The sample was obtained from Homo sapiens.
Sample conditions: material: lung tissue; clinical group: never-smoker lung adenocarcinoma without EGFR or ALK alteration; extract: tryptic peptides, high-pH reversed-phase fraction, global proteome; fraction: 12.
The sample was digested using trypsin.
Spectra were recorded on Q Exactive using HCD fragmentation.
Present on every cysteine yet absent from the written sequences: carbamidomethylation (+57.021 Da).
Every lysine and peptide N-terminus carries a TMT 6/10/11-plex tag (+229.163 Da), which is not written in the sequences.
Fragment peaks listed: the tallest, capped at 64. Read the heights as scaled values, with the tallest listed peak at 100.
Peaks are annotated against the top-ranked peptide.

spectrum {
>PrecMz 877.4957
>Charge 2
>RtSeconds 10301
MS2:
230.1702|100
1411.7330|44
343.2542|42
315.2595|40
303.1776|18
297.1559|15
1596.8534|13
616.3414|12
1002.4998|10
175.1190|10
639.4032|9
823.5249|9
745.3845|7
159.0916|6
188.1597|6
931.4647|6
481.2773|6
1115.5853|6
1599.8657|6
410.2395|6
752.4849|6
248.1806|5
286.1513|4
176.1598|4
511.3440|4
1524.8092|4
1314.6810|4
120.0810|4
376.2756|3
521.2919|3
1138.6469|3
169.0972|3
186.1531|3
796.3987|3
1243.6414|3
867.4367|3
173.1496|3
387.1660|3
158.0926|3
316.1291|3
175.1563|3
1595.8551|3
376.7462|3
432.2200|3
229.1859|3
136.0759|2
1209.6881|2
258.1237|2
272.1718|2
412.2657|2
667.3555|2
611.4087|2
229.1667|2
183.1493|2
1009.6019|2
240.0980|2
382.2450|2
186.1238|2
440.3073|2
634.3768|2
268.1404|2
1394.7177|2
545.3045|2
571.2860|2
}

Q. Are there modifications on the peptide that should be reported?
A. Nope.

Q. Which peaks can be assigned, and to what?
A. 158.09: y1-NH3+, 159.09: imm(W), 169.10: PA internal, 175.12: y1+, 230.17: cleaved tag, 258.12: AW internal, 286.15: y2-NH3+, 297.16: PAQ internal, 303.18: y2+, 315.26: a1+, 316.13: WE internal, 343.25: b1+, 387.17: AWE internal, 410.24: PAQL internal, 432.22: y3+, 440.31: b2+, 481.28: PAQLA internal, 511.34: b3+, 545.30: y4+, 611.41: a4+, 616.34: y5+, 639.40: b4+, 667.36: PAQLAW internal, 745.38: y6+, 752.48: b5+, 823.52: b6+, 931.46: y7+, 1002.50: y8+, 1009.60: b7+, 1115.59: y9+, 1138.65: b8+, 1209.69: b9+, 1243.64: y10+, 1314.68: y11+, 1394.72: y12-NH3+, 1411.73: y12+

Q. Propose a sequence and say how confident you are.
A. LPAQLAWEALEQR
Confidence: 0.99
Other possibilities: none